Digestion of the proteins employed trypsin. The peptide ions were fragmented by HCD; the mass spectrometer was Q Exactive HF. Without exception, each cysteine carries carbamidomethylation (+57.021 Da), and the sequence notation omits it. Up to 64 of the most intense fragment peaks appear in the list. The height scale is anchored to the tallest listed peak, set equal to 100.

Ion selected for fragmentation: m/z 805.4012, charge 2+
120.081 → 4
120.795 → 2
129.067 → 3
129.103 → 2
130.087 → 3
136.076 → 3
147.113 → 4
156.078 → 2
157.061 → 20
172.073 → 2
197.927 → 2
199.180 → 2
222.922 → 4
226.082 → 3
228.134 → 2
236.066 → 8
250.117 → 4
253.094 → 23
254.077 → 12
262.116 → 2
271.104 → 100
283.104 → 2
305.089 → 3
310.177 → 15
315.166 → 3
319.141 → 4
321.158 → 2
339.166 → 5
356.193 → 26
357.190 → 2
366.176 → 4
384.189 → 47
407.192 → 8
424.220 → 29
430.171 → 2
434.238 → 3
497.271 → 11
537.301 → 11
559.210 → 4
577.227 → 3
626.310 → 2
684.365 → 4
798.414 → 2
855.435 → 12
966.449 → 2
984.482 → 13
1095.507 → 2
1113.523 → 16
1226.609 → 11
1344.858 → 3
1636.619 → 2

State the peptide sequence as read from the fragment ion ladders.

With a charge of 2+, the precursor at m/z 805.4012 amounts to 1608.788 Da as a neutral molecule.

y series | from C-terminus | start H2O + H+ (19.018):
y1 147.113: +128.095 = K
y2 310.177: +163.064 = Y
y3 424.220: +114.043 = N
y4 537.301: +113.081 = L/I
y5 684.365: +147.064 = F
y6 798.414: +114.049 = N
y7 855.435: +57.021 = G
y8 984.482: +129.047 = E
y9 1113.523: +129.041 = E
y10 1226.609: +113.086 = L/I
MH+ minus the last y ion: 383.19 = an unresolved gap

The b-ion series, read from the N-terminus, with a start of 1.007 (one proton):
b1 157.061: +156.054 = Q with the terminal +27.99
b2 271.104: +114.043 = N
b3 384.189: +113.085 = L/I
b4 497.271: +113.082 = L/I
b5 626.310: +129.039 = E

The spectrum is assigned to [+27.9949]-QNLLEEGNFINYK, calculated mass 1608.778 Da. Telling L from I takes more than these masses.

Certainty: 90%
Fragment annotation:
b_2+	271.104
b_3+	384.189
y_3+	424.220
a_3+	356.193
b_2-H2O+	253.094
b_1+	157.061
y_9+	1113.523
y_2+	310.177
y_8+	984.482
b_2-NH3+	254.077
y_7+	855.435
b_4+	497.271
y_10+	1226.609
y_4+	537.301
y_3-NH3+	407.192
y_1+	147.113
F immonium	120.081
b_3-H2O+	366.176
internal GNF	319.141
y_5+	684.365
y_1-NH3+	130.087
Y immonium	136.076
a_1+	129.067
b_5+	626.310
y_9-H2O+	1095.507
y_1-H2O+	129.103
internal GN	172.073
internal NL	228.134
y_6+	798.414
internal NF	262.116